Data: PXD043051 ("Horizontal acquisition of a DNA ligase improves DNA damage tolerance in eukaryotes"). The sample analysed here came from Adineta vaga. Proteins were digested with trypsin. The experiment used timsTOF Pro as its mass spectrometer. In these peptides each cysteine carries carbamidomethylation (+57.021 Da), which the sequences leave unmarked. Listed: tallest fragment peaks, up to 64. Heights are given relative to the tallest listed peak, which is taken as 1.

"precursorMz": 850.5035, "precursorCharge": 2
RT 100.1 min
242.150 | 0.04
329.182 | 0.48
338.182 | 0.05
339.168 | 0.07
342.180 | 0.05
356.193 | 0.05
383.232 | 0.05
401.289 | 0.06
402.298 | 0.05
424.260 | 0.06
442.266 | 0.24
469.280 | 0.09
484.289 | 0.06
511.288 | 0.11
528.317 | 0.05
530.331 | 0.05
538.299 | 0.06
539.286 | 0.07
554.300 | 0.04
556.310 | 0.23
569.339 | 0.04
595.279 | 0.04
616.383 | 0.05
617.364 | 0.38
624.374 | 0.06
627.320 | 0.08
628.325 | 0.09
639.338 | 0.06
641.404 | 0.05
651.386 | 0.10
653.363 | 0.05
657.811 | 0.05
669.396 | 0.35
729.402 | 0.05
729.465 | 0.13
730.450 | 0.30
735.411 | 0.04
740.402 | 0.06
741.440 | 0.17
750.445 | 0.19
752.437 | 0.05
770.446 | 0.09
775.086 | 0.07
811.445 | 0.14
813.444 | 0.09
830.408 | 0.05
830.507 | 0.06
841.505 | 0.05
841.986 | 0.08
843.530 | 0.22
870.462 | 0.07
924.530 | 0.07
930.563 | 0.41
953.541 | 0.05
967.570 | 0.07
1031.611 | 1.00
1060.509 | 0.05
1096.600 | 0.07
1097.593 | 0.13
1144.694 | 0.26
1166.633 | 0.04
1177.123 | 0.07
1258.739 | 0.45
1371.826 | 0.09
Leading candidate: SIQINITSLLSELLR
Chance of being right: 99%
Modifications: none
Calculated mass: 1698.9880 Da
Precursor mass error: +2.6 ppm
Intensity explained: 71%
Cleavages seen: 11 of 14
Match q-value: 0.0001
Order not shown by the fragments: S1-I2, L13-R15
Peak annotations:
242.150 | 0.04 (int. IQ)
329.182 | 0.48 (b3+)
338.182 | 0.05 (?)
339.168 | 0.07 (?)
342.180 | 0.05 (?)
356.193 | 0.05 (int. QIN)
383.232 | 0.05 (?)
401.289 | 0.06 (y3+)
402.298 | 0.05 (?)
424.260 | 0.06 (b4-H2O+)
442.266 | 0.24 (b4+)
469.280 | 0.09 (int. IQIN)
484.289 | 0.06 (?)
511.288 | 0.11 (?)
528.317 | 0.05 (a5+)
530.331 | 0.05 (y4+)
538.299 | 0.06 (b5-H2O+)
539.286 | 0.07 (b5-NH3+)
554.300 | 0.04 (?)
556.310 | 0.23 (b5+)
569.339 | 0.04 (?)
595.279 | 0.04 (?)
616.383 | 0.05 (?)
617.364 | 0.38 (y5+)
624.374 | 0.06 (?)
627.320 | 0.08 (?)
628.325 | 0.09 (?)
639.338 | 0.06 (?)
641.404 | 0.05 (?)
651.386 | 0.10 (b6-H2O+)
653.363 | 0.05 (?)
657.811 | 0.05 (?)
669.396 | 0.35 (b6+)
729.402 | 0.05 (?)
729.465 | 0.13 (?)
730.450 | 0.30 (y6+)
735.411 | 0.04 (?)
740.402 | 0.06 (?)
741.440 | 0.17 (y13-H2O++)
750.445 | 0.19 (y13++)
752.437 | 0.05 (b7-H2O+)
770.446 | 0.09 (b7+)
775.086 | 0.07 (?)
811.445 | 0.14 (?)
813.444 | 0.09 (?)
830.408 | 0.05 (?)
830.507 | 0.06 (?)
841.505 | 0.05 (precursor-H2O++)
841.986 | 0.08 (precursor-NH3++)
843.530 | 0.22 (y7+)
870.462 | 0.07 (?)
924.530 | 0.07 (?)
930.563 | 0.41 (y8+)
953.541 | 0.05 (b9-NH3+)
967.570 | 0.07 (?)
1031.611 | 1.00 (y9+)
1060.509 | 0.05 (?)
1096.600 | 0.07 (?)
1097.593 | 0.13 (?)
1144.694 | 0.26 (y10+)
1166.633 | 0.04 (?)
1177.123 | 0.07 (?)
1258.739 | 0.45 (y11+)
1371.826 | 0.09 (y12+)